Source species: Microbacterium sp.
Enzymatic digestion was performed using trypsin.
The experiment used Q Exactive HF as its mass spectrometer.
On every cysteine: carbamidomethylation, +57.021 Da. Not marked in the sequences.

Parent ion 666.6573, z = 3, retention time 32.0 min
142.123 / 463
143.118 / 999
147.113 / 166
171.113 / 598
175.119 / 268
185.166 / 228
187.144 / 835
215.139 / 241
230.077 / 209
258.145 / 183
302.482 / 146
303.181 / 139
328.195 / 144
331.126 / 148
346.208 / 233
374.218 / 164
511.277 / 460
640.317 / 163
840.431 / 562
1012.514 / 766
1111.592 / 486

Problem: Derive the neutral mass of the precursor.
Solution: 1996.950 Da, i.e. (m/z − 1.00728) × 3.

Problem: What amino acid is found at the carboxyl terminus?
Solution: Residue: arginine (R).

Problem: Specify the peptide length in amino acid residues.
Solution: It has 18 residues.

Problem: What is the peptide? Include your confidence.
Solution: ITDDANEQVTASLEHAQR, 99%

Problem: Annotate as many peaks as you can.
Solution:
* 187.144 = a2
* 1012.514 = y9
* 840.431 = y7
* 1111.592 = y10
* 511.277 = y4
* 175.119 = y1
* 215.139 = b2
* 374.218 = y3
* 640.317 = y5
* 303.181 = y2

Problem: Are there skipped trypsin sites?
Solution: Zero.